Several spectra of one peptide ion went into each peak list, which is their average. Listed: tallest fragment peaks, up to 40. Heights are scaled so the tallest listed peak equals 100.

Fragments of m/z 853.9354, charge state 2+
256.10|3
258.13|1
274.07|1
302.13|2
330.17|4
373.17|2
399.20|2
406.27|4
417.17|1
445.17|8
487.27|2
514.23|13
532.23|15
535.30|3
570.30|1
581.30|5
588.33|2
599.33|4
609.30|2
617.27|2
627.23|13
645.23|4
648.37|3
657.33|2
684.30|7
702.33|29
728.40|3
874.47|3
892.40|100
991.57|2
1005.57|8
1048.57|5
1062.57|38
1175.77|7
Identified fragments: 302.13: a3, 330.17: b3, 406.27: y4, 417.17: a4, 445.17: b4, 514.23: b5-H2O, 532.23: b5, 535.30: y5, 588.33: y11++, 617.27: a6, 627.23: b6-H2O, 645.23: b6, 648.37: y6, 684.30: b7-H2O, 702.33: b7, 874.47: y8-H2O, 892.40: y8, 1005.57: y9, 1062.57: y10, 1175.77: y11
Candidates, best first:
#1 E[-18.0106]FADSLGIPFLETSAK	99%
Molecular formula: C79H119N17O25; Matched intensity: 88%; Bond coverage: 9 of 15; Protein's organism: Rattus norvegicus; Order taken from the database: E1-A3, P9-F10, T13-K16

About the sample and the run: Species: Rattus norvegicus. Fragmented by CID. Fragment tolerance: 0.5 m/z.